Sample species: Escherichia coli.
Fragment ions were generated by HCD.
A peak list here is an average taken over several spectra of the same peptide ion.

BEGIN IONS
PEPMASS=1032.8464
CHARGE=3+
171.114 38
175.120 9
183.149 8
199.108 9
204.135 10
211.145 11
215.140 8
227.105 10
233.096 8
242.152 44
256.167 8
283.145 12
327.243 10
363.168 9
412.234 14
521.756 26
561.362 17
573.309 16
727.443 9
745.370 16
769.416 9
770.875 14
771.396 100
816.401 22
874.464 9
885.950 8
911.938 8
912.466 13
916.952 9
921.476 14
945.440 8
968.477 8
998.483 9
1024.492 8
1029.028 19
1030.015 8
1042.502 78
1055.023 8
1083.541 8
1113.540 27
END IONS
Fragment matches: y3 +HQK 412.234, y6 +GFE 745.370, y7 +A 816.401, y9 +PE 1042.502, y9^2 521.756, y10 +A 1113.540, b2 +VA 171.114, b3 +A 242.152, y9-H2O 1024.492, int(PI-CO) 183.149, int(PE-CO) 199.108, int(PI) 211.145, int(PE) 227.105, int(AAI) 256.167, int(SFQ) 363.168
Best hit: VAAIQNGKPIFYM(ox)TASFQAPEAGFEHQK
Estimated probability: 0.90
Modified residues: oxidation on M13
Explained intensity: 48%
Backbone bonds with an ion: 7 of 27
Source protein: Acyl-CoA thioesterase 2 (tesB, P0AGG2)
Taxon: Escherichia coli
Residues the ladder does not order: V1-A2, I4-Q18, P20-E21, G23-E25, H26-K28